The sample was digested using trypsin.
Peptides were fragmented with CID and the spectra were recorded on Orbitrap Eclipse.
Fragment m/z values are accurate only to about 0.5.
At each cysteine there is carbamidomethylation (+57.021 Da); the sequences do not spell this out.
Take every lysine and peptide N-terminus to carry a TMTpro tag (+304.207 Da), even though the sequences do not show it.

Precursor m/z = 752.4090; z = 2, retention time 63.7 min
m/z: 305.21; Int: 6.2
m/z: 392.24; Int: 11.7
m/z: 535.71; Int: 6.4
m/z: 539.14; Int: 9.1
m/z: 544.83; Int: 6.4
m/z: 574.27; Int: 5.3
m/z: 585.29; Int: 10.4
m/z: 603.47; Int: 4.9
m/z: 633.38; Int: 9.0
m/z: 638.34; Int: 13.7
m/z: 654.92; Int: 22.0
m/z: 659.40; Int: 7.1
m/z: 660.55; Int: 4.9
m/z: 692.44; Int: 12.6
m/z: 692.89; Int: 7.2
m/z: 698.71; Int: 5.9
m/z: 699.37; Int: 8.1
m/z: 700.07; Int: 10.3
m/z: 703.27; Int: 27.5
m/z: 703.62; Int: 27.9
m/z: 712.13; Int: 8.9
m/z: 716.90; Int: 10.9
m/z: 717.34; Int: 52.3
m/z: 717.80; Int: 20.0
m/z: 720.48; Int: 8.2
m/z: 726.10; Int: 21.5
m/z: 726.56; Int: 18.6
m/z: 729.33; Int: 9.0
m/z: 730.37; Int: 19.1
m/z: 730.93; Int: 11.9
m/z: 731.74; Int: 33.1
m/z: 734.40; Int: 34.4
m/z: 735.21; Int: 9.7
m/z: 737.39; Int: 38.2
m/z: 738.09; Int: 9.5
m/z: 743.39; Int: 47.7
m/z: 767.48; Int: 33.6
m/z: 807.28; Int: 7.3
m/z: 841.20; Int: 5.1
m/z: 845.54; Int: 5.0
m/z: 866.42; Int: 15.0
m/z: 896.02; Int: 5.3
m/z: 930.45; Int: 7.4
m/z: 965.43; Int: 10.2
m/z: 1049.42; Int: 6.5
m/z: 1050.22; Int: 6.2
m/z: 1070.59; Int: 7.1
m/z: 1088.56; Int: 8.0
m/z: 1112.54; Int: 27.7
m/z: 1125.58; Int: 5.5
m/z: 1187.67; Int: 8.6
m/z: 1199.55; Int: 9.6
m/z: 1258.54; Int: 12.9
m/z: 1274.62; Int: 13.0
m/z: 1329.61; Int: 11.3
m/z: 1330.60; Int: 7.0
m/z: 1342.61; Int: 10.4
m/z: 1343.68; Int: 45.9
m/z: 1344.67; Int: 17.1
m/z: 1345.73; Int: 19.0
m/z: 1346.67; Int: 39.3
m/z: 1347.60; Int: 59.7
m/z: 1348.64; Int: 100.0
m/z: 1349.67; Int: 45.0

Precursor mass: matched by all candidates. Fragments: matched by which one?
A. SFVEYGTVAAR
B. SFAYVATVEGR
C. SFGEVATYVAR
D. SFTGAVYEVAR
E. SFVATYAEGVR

Chosen: A (SFVEYGTVAAR). Matches (b and y ions) = 14 for A, 6 for B, 7 for C, 7 for D and 7 for E.

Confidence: 99%
Identified fragments: {"574.27": "y6", "737.39": "y7 +Y", "866.42": "y8 +E", "965.43": "y9 +V", "1112.54": "y10 +F", "392.24": "b1 +S", "638.34": "b3 +FV", "767.48": "b4 +E", "930.45": "b5 +Y", "1088.56": "b7 +GT", "1187.67": "b8 +V", "1258.54": "b9 +A", "1329.61": "b10 +A", "1070.59": "b7-H2O", "743.39": "p-H2O++", "1330.60": "b10 isotope"}